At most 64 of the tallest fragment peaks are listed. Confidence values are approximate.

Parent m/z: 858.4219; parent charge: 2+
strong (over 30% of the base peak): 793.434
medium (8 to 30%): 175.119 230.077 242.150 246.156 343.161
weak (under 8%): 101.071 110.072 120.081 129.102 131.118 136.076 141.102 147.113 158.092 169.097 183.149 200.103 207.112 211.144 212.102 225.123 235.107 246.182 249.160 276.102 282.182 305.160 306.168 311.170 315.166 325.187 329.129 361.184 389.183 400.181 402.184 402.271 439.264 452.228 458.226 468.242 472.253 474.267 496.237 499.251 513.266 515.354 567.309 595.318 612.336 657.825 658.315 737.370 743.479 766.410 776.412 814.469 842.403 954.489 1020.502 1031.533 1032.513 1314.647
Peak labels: 175.119 y1, 246.156 y2, 361.184 y3, 474.267 y4, 1031.533 y9, 1314.647 y12, 657.825 y12(2+), 242.150 b2, 402.184 b3, 158.092 y1-NH3, 225.123 b2-NH3, 101.071 immonium Q
Peptide: IQC[+57.0215]PADGC[+57.0215]NLIIDAR
Estimated probability: 90%
Lower-ranked matches: none close
Calculated mass: 1714.8131 Da; Mass error: +9.4 ppm; Protein match: RBR-type E3 ubiquitin transferase (NCU06882, Q7S3H1); Protein's organism: Neurospora crassa; Observed mass: 1714.829 Da

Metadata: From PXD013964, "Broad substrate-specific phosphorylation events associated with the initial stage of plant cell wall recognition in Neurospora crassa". The sample was sourced from Neurospora crassa. The sample: strain: FGSC 2489; genotype: wild type; medium: Vogel's salts, pre-grown on 2% sucrose; treatment: glucomannodextrins; dose: 2 mM; time: 2 minute. Proteolytic enzyme: trypsin. Instrument used: Q Exactive.